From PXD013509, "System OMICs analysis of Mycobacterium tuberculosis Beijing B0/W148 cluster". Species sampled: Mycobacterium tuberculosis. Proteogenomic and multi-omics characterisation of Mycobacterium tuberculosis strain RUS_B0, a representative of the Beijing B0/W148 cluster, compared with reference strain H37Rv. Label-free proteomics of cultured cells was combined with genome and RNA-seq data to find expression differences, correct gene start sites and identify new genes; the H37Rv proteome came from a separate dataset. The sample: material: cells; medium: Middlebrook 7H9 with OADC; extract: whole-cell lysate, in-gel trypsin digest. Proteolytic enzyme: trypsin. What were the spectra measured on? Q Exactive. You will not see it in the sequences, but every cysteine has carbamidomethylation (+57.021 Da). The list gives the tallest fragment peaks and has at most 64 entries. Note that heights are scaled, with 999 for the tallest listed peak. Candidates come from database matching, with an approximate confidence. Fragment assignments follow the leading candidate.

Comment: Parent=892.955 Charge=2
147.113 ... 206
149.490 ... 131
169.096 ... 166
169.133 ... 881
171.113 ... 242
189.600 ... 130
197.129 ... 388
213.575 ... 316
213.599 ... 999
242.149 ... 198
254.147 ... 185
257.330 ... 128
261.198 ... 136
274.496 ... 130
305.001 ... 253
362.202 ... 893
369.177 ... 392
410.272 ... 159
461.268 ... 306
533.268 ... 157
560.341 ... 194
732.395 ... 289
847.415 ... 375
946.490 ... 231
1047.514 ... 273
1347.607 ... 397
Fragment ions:
y1	147.113
y3	362.202
y4	461.268
y5	560.341
y7	732.395
y8	847.415
y9	946.490
y10	1047.514
b2	171.113
b3	242.149
int PVGD	369.177
Peptide call: LGAPVGDQTVDGDVVSQK
Confidence: confident, 99%
PTMs: none | Elemental formula: C75H125N21O29 | Calculated mass: 1783.8952 Da | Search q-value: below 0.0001 | Measured neutral mass: 1783.895 Da | Residues the ladder does not order: L1-G2, P4-Q8, G12-D13, S16-Q17